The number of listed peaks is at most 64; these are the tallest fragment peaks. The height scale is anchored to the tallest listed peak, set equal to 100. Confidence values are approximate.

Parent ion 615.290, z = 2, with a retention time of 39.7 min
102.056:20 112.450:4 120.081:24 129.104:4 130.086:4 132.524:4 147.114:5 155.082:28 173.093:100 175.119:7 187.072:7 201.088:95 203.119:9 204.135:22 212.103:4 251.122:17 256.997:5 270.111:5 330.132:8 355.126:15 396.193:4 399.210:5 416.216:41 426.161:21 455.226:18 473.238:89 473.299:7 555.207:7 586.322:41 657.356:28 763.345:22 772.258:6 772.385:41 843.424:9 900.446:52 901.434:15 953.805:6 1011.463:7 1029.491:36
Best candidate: AEEGADALGPDGK [99%]
Modified residues: none
Chemical formula: C50H80N14O22
Calculated mass: 1228.5572 Da
Cleavages seen: 10 of 12
Protein's organism: Homo sapiens
Order taken from the database: A1-E2, P10-D11
Annotation: 147.114 is y(1) +K | 204.135 is y(2) +G | 416.216 is y(4) +PD | 473.238 is y(5) +G | 586.322 is y(6) +L | 657.356 is y(7) +A | 772.385 is y(8) +D | 843.424 is y(9) +A | 900.446 is y(10) +G | 1029.491 is y(11) +E | 201.088 is b(2) +AE | 330.132 is b(3) +E | 129.104 is y(1)-H2O | 130.086 is y(1)-NH3 | 455.226 is y(5)-H2O | 555.207 is b(6)-H2O | 173.093 is a(2) | 155.082 is internal GP | 187.072 is internal EG | 270.111 is internal GPD | 102.056 is immonium E

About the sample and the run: The sample was sourced from Homo sapiens. Peptides were fragmented with HCD.